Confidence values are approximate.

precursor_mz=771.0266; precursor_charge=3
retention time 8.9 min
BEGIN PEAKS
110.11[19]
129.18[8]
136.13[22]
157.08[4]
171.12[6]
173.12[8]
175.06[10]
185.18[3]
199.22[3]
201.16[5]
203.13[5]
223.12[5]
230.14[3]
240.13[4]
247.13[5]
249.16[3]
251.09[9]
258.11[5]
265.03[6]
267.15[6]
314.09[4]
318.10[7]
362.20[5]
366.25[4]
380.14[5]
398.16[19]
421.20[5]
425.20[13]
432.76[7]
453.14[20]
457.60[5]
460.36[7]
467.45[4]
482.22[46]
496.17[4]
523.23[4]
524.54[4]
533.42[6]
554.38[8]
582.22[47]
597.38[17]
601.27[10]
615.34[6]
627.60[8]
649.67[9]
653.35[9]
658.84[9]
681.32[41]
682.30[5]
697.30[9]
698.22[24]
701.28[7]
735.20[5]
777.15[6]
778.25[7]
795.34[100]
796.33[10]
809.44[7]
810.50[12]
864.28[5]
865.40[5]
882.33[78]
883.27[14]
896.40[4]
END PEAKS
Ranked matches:
* SDLHEVKQEYSISPTDFC(cam)R - high, 99%
Formula: C99H151N27O35S
Calculated monoisotopic mass: 2310.0587 Da
Precursor mass error: -0.3 ppm
Observed mass: 2310.058 Da
Residues the ladder does not order: S1-D2, L3-H4, Q8-Y10, F17-C18
Ions assigned: y1 = 175.06, y3 = 482.22, y4 = 597.38, y5 = 698.22, y6 = 795.34, y6²⁺ = 398.16, y7 = 882.33, b2 = 203.13, b4 = 453.14, b5 = 582.22, b6 = 681.32, b7 = 809.44, b10²⁺ = 615.34, b11²⁺ = 658.84, y1-H2O = 157.08, y2-NH3 = 318.10, y6-NH3 = 778.25, b11-H2O²⁺ = 649.67, a4 = 425.20, imm(H) = 110.11, imm(Y) = 136.13, b6 M+1 = 682.30, y6 M+1 = 796.33, y7 M+1 = 883.27

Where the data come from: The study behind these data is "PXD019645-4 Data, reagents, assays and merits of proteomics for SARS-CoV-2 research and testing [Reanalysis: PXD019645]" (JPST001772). enzyme=trypsin. MS/MS acquired on Orbitrap Fusion Lumos. MS2 resolution: low (0.5 m/z tolerance).